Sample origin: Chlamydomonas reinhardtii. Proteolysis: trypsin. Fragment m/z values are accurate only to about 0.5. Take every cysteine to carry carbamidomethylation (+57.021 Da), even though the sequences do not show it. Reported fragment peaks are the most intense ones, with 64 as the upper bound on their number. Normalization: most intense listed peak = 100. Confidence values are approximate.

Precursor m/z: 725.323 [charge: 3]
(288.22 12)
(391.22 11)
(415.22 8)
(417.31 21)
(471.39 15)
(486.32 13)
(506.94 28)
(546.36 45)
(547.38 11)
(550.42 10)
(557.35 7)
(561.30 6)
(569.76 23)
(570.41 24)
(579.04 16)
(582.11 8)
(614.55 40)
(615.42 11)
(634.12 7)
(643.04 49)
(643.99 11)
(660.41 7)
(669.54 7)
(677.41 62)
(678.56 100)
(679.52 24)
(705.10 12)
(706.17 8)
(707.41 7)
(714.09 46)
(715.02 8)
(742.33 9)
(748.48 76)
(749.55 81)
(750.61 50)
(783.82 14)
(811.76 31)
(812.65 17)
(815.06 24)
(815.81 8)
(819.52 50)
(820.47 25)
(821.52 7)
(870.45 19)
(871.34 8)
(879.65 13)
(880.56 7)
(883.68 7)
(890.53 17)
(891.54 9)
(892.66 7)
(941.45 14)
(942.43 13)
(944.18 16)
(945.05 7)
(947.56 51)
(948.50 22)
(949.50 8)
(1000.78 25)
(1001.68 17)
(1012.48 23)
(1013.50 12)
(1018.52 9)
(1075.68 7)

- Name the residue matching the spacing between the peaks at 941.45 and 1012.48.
  The difference is 71.03, which corresponds to alanine (A), residue mass 71.04.

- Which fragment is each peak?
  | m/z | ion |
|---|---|
| 288.22 | y2 |
| 417.31 | y3 |
| 546.36 | y4 |
| 677.41 | y5 |
| 748.48 | y6 |
| 819.52 | y7 |
| 890.53 | y8 |
| 947.56 | y9 |
| 1018.52 | y10 |
| 1075.68 | y11 |
| 582.11 | y12++ |
| 391.22 | b3 |
| 742.33 | b6 |
| 870.45 | b7 |
| 941.45 | b8 |
| 1012.48 | b9 |
| 550.42 | b10++ |
| 579.04 | b11++ |
| 614.55 | b12++ |
| 643.04 | b13++ |
| 678.56 | b14++ |
| 714.09 | b15++ |
| 749.55 | b16++ |
| 815.06 | b17++ |
| 879.65 | b18++ |
| 944.18 | b19++ |
| 1000.78 | b20++ |
| 660.41 | y5-NH3 |
| 883.68 | y18-H2O++ |
| 561.30 | b5-H2O |
| 669.54 | b14-H2O++ |
| 705.10 | b15-H2O++ |
| 547.38 | y4 isotope |
| 820.47 | y7 isotope |
| 871.34 | b7 isotope |
| 891.54 | y8 isotope |
| 948.50 | y9 isotope |
| 1013.50 | b9 isotope |

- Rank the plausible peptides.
  MCVSTYQAASGAGAAAMEELR, probability 99%

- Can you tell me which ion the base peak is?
  Peak at m/z 678.56, assigned b14++: the first 14 residues (MCVSTYQAASGAGA), charge 2+.